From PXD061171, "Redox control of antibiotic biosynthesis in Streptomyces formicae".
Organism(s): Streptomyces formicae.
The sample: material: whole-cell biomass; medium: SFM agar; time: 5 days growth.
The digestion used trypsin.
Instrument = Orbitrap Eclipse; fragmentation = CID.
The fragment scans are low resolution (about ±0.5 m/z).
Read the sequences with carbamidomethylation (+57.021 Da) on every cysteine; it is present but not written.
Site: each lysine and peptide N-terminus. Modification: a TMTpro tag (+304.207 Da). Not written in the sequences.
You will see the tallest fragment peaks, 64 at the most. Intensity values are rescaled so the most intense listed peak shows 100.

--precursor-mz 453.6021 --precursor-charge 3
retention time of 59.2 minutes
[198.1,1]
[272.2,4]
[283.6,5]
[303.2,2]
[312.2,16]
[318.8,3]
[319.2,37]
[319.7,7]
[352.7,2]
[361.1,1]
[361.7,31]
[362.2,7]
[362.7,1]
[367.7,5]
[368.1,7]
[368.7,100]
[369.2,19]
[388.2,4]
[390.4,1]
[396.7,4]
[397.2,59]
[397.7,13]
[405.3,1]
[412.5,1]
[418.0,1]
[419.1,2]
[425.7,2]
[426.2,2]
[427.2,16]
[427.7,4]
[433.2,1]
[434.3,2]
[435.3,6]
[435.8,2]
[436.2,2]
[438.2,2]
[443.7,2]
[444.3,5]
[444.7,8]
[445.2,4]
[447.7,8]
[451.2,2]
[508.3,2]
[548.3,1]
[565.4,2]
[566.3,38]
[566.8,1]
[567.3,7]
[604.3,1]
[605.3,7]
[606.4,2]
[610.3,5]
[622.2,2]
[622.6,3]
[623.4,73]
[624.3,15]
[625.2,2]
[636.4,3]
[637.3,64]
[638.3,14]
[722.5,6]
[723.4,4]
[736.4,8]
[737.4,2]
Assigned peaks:
mz,ion
312.2,y3++
319.2,b3++
361.7,y4++
368.7,b4++
397.2,y5++ or b5++
434.3,y1-NH3
566.3,y2 or b2
623.4,y3
624.3,y3 iso1
637.3,b3
638.3,b3 iso1
722.5,y4
736.4,b4
737.4,b4 iso1
Possible sequences: {"NFAVGDK": "98%"}
Mods: only the fixed ones | Elemental formula: C49[13C]14H101N11[15N]4O17 | Theoretical neutral mass: 1357.7851 Da | Explained intensity: 70% | Cleavages seen: 2 of 6 | Neutral mass: 1357.784 Da | Stretches of unproven order: N1-A3, G5-K7